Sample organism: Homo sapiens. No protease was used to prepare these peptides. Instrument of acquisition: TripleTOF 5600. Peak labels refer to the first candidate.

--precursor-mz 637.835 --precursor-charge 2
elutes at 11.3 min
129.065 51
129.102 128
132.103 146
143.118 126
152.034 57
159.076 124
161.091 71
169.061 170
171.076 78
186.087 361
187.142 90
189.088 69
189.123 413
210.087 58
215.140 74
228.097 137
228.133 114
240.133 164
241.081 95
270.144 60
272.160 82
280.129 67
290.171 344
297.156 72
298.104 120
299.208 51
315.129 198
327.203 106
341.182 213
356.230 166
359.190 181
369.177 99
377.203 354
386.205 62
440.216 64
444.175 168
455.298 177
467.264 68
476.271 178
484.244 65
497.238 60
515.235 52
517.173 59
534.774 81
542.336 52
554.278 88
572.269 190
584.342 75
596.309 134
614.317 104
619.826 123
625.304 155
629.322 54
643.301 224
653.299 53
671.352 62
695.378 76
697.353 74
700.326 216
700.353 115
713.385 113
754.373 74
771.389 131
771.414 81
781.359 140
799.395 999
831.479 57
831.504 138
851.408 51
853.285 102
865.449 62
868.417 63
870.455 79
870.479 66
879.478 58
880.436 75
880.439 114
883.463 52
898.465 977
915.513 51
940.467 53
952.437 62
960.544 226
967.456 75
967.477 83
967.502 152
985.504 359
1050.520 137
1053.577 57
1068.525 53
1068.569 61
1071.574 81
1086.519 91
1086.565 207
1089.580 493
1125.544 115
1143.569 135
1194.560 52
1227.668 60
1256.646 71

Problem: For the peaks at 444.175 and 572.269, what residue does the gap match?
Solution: A difference of 128.094 is observed; it matches lysine (K), residue mass 128.095.

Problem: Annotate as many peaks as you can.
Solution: y1 +L at 132.10, y2 +G at 189.12, y3 +T at 290.17, y4 +S at 377.20, y5 +V at 476.27, y9 at 831.50, y10 +E at 960.54, y11 +E at 1089.58, b2 +GQ at 186.09, b3 +E at 315.13, b4 +E at 444.18, b5 +K at 572.27, b6 +A at 643.30, b7 +G at 700.33, b8 +V at 799.40, b9 +V at 898.47, b10 +S at 985.50, b12 +TG at 1143.57, y3-H2O at 272.16, y4-H2O at 359.19, y11-H2O at 1071.57, b2-NH3 at 169.06, b3-NH3 at 298.10, b6-H2O at 625.30, b9-H2O at 880.44, b10-H2O at 967.48, b10-H2O++ at 484.24, b11-H2O at 1068.53, b11-H2O++ at 534.77, b12-H2O at 1125.54, parent-NH3++ at 629.32, AG internal at 129.07, TG internal at 159.08, ST-CO internal at 161.09, ST-H2O internal at 171.08, ST internal at 189.09, AGV internal at 228.13, AGVV internal at 327.20, KAGV internal at 356.23, EKAG internal at 386.21

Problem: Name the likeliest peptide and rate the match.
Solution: GQEEKAGVVSTGL
Chance of being right: 0.99
Competing matches: none in contention

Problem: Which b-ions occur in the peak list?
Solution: b2, b3, b4, b5, b6, b7, b8, b9, b10 and b12.

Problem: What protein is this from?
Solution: HLA class II histocompatibility antigen, DR beta 3 chain (HLA-DRB3, P79483), residues 164 to 176; the same sequence is also encoded elsewhere (other genes: 1).

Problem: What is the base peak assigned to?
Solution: Ion b8 is the peak at m/z 799.395: the first 8 residues (GQEEKAGV), charge 1+.